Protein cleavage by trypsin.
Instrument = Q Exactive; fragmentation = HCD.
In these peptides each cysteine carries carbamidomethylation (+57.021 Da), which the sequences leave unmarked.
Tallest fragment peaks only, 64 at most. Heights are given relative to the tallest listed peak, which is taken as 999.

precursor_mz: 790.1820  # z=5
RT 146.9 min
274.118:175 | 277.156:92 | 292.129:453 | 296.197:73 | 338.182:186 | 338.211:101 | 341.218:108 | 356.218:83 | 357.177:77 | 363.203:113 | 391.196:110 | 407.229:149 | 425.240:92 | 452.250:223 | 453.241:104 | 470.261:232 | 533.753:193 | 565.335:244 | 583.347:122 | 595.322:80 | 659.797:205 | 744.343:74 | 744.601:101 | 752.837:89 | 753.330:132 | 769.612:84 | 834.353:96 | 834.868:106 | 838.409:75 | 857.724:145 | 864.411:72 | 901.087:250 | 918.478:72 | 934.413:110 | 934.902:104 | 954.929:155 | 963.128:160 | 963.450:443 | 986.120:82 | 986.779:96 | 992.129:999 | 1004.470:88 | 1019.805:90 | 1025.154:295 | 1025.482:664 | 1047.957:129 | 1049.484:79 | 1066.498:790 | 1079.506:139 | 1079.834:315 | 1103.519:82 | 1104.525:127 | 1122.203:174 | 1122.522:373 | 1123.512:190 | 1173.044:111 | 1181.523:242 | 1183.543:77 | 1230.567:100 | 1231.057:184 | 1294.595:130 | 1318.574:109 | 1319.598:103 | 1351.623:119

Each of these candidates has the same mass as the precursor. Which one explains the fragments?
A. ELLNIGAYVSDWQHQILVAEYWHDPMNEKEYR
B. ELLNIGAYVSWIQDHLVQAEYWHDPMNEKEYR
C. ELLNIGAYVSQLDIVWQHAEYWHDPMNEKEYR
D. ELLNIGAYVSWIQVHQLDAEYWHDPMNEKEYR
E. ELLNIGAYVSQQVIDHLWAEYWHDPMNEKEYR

The answer is B.

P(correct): 0.99
Interpreted peaks: 274.118 (int(SW)), 292.129 (int(GAY)), 338.182 (y2), 338.211 (b3-H2O), 341.218 (int(LLN)), 356.218 (b3), 357.177 (int(IQD)), 391.196 (int(GAYV)), 452.250 (b4-H2O), 453.241 (b4-NH3), 470.261 (b4), 533.753 (y8 2+), 565.335 (b5-H2O), 583.347 (b5), 595.322 (y4), 659.797 (y10 2+), 752.837 (y11 2+), 834.353 (y12 2+), 838.409 (y6), 901.087 (y21 3+), 918.478 (b16-NH3 2+), 934.413 (y14 2+), 963.128 (y22 3+), 992.129 (y23 3+), 1025.154 (y24 3+), 1025.482 (y24 3+ M+1), 1047.957 (y16 2+), 1049.484 (y8-NH3), 1066.498 (y8), 1079.506 (y25 3+), 1079.834 (y25 3+ M+1), 1104.525 (y17 2+), 1122.203 (y27 3+), 1173.044 (y18 2+), 1181.523 (y9), 1230.567 (y19 2+), 1294.595 (y20 2+), 1318.574 (y10)